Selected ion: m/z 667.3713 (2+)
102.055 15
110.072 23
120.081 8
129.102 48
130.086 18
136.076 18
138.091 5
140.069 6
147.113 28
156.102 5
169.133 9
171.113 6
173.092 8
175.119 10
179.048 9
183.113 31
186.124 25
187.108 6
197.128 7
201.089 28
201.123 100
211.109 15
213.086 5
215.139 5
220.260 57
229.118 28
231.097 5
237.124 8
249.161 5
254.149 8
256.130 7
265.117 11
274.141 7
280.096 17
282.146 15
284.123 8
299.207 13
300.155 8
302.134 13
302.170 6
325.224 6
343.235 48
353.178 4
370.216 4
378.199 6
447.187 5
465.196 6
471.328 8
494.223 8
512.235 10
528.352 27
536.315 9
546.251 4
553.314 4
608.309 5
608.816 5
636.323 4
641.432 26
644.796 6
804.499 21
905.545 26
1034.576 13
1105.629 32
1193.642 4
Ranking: {"EVAETYLGKPVK": "almost certain"}
Mods: none
Formula: C61H100N14O19
Monoisotopic mass: 1332.7289 Da
Error: -0.7 ppm
Matched intensity: 71%
Bonds covered: 9 of 11
Protein match: Heat shock 70 kDa protein (PF3D7_0831700, K7NTP5)
Location: 159-170
Neutral mass: 1332.728 Da
Fragment matches:
102.055 15 a1
110.072 23 unassigned
120.081 8 unassigned
129.102 48 y1-H2O
130.086 18 y1-NH3
136.076 18 imm(Y)
138.091 5 unassigned
140.069 6 unassigned
147.113 28 y1
156.102 5 unassigned
169.133 9 internal PV-CO
171.113 6 internal VA
173.092 8 internal AE-CO
175.119 10 unassigned
179.048 9 unassigned
183.113 31 unassigned
186.124 25 internal GK
187.108 6 unassigned
197.128 7 internal PV
201.089 28 internal AE
201.123 100 a2
211.109 15 b2-H2O
213.086 5 internal ET-H2O
215.139 5 unassigned
220.260 57 unassigned
229.118 28 b2
231.097 5 internal ET
237.124 8 internal TY-CO
249.161 5 unassigned
254.149 8 unassigned
256.130 7 unassigned
265.117 11 internal TY
274.141 7 unassigned
280.096 17 unassigned
282.146 15 b3-H2O
284.123 8 internal AET-H2O
299.207 13 internal LGK
300.155 8 b3
302.134 13 internal AET
302.170 6 unassigned
325.224 6 y3-H2O
343.235 48 y3
353.178 4 unassigned
370.216 4 unassigned
378.199 6 internal TYL
447.187 5 unassigned
465.196 6 internal AETY
471.328 8 y4
494.223 8 unassigned
512.235 10 b5-H2O
528.352 27 y5
536.315 9 unassigned
546.251 4 unassigned
553.314 4 y10^2
608.309 5 unassigned
608.816 5 unassigned
636.323 4 unassigned
641.432 26 y6
644.796 6 unassigned
804.499 21 y7
905.545 26 y8
1034.576 13 y9
1105.629 32 y10
1193.642 4 unassigned

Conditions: Organism(s): Plasmodium falciparum 3D7. Protease used: trypsin. Peptides were fragmented with HCD and the spectra were recorded on Q Exactive HF.